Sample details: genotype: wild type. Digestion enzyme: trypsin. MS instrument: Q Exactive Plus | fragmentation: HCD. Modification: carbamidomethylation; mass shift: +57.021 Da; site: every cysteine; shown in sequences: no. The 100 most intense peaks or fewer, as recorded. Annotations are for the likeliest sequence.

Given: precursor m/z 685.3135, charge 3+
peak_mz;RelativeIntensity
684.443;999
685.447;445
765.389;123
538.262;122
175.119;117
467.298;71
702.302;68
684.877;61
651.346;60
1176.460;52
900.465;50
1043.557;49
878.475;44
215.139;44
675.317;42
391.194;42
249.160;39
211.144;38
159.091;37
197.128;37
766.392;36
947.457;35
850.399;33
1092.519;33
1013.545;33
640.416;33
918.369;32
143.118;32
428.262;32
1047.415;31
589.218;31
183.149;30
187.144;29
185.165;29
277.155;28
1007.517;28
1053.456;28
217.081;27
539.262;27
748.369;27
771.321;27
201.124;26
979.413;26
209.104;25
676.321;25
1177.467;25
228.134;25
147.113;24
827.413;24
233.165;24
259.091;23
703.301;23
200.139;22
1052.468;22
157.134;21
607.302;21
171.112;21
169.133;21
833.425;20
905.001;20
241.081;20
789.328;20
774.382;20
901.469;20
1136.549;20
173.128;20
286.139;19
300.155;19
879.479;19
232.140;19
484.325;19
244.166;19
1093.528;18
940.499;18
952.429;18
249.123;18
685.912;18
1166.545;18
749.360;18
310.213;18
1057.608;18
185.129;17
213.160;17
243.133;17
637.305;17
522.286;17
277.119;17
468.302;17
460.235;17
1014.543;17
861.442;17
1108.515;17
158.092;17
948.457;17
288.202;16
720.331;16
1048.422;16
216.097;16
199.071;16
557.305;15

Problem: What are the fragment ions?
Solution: [(158.092, "y1-NH3"), (175.119, "y1"), (209.104, "b2"), (391.194, "y3"), (538.262, "y4"), (539.262, "y4 iso1"), (589.218, "b5"), (651.346, "y5"), (702.302, "b6"), (703.301, "b6 iso1"), (748.369, "y6-NH3"), (765.389, "y6"), (766.392, "y6 iso1"), (771.321, "b7-H2O"), (789.328, "b7"), (861.442, "y7-NH3"), (878.475, "y7"), (879.479, "y7 iso1"), (918.369, "b8"), (1007.517, "y8"), (1047.415, "b9"), (1048.422, "b9 iso1"), (1136.549, "y9"), (1176.460, "b10"), (1177.467, "b10 iso1")]

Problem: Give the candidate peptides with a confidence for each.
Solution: {"AHGCYLSEEELNIFSER": "99%"}

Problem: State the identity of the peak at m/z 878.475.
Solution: The peak at m/z 878.475 belongs to y7, i.e. the last 7 residues (LNIFSER), charge 1+.

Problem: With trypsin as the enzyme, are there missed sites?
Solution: Zero.